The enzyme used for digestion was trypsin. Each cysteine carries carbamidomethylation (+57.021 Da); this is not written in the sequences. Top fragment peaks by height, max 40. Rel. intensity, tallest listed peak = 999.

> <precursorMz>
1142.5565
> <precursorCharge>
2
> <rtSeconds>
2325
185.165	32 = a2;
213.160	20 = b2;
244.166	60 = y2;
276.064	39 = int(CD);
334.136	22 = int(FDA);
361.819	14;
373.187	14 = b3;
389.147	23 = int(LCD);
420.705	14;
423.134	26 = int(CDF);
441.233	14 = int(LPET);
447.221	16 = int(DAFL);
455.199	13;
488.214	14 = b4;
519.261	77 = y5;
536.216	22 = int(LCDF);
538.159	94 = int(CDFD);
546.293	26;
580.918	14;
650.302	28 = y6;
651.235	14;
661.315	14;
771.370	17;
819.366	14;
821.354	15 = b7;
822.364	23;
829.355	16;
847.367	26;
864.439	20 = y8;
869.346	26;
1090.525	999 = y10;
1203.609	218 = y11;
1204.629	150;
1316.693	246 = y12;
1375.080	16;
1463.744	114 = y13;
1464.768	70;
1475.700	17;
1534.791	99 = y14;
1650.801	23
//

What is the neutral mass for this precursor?
M = (m/z − 1.00728) × 2 = 2283.098 Da.

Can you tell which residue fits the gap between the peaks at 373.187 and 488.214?
Taking the difference yields 115.027, in agreement with aspartate (D), residue mass 115.027.

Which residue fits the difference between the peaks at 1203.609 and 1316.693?
The residue matching the gap of 113.084 is leucine or isoleucine (L/I), residue mass 113.084.

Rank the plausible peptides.
VLCDFDAFLLPETLMSGMPK [99%]

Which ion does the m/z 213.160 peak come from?
Assignment for m/z 213.160: b2, i.e. the first 2 residues (VL), charge 1+.

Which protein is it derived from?
Uncharacterized protein (EC518_01880, A0A438XZ87, Helicobacter pylori), residues 70 to 89; it is shared, with other genes numbering 12.